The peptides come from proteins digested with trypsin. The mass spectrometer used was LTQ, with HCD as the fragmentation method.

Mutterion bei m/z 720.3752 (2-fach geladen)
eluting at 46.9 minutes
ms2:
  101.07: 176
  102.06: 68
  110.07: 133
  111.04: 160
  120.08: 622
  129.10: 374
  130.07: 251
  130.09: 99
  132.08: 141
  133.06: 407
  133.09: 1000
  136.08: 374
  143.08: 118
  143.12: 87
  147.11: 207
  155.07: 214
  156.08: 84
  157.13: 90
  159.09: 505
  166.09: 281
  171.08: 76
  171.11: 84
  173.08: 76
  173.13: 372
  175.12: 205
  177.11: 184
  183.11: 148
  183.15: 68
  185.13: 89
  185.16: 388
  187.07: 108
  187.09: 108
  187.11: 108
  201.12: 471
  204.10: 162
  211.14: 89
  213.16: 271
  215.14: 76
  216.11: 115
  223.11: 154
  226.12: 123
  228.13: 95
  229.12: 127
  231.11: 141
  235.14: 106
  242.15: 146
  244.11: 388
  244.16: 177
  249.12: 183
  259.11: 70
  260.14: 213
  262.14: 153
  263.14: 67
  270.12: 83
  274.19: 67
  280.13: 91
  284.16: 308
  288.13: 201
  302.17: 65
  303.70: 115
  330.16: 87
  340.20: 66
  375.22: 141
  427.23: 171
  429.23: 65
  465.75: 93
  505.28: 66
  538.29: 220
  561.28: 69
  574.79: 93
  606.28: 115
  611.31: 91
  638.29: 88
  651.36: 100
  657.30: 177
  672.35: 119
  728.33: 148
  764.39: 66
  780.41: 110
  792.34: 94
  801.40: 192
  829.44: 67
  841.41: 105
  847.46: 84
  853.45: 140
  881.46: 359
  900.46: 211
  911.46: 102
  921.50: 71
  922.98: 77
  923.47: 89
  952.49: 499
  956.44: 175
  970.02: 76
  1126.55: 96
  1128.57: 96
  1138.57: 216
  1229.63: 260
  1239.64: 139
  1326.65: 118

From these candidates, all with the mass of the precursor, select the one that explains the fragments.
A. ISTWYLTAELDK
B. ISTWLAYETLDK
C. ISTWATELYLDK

The answer is C, ISTWATELYLDK. Counting the matched b and y ions gives 10 for A, 9 for B and 13 for C.

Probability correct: 99%
Identified fragments: E immonium (102.06) | y1-H2O+ (129.10) | y1-NH3+ (130.09) | Y immonium (136.08) | y1+ (147.11) | W immonium (159.09) | a2+ (173.13) | b2-H2O+ (183.11) | b2+ (201.12) | y2+ (262.14) | b3-H2O+ (284.16) | b3+ (302.17) | y3+ (375.22) | y4+ (538.29) | y9-NH3++ (561.28) | y10-H2O++ (611.31) | y5+ (651.36) | y6+ (780.41) | y7+ (881.46) | y8+ (952.49) | y9+ (1138.57) | y10+ (1239.64) | y11+ (1326.65)